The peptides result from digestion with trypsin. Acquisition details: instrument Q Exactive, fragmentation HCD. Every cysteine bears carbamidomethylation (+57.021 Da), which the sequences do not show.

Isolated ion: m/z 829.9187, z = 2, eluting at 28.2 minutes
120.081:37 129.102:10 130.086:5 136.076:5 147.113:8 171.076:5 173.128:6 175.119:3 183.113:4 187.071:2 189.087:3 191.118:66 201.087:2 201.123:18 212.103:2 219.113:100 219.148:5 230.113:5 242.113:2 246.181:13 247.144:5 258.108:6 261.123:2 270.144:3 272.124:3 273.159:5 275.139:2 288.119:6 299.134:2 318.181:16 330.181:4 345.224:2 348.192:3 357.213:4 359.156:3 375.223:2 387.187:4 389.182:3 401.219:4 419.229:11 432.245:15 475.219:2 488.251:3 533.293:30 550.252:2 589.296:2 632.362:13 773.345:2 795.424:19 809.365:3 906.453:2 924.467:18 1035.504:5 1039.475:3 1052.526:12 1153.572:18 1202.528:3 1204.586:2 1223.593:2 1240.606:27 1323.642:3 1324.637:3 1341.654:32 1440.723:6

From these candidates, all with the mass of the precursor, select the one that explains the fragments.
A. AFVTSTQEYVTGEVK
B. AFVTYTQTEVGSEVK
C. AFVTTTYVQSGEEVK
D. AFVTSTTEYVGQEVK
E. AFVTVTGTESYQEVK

Option A. Matched b and y ions per candidate: 16 for A, 9 for B, 9 for C, 11 for D and 10 for E.

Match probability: 99%
Peaks accounted for:
147.113  y1
246.181  y2
375.223  y3
432.245  y4
533.293  y5
632.362  y6
795.424  y7
924.467  y8
1052.526  y9
1153.572  y10
1240.606  y11
1341.654  y12
1440.723  y13
219.113  b2
318.181  b3
419.229  b4
129.102  y1-H2O
130.086  y1-NH3
357.213  y3-H2O
906.453  y8-H2O
1035.504  y9-NH3
1323.642  y12-H2O
1324.637  y12-NH3
401.219  b4-H2O
488.251  b5-H2O
589.296  b6-H2O
191.118  a2
171.076  int TS-H2O
173.128  int VT-CO
183.113  int VT-H2O
187.071  int GE
189.087  int TS
201.123  int VT
212.103  int TQ-H2O
219.148  int FV-CO
230.113  int TQ
247.144  int FV
258.108  int QE
288.119  int TGE
330.181  int FVT-H2O
348.192  int FVT
359.156  int TQE
387.187  int VTGE
120.081  F immonium
136.076  Y immonium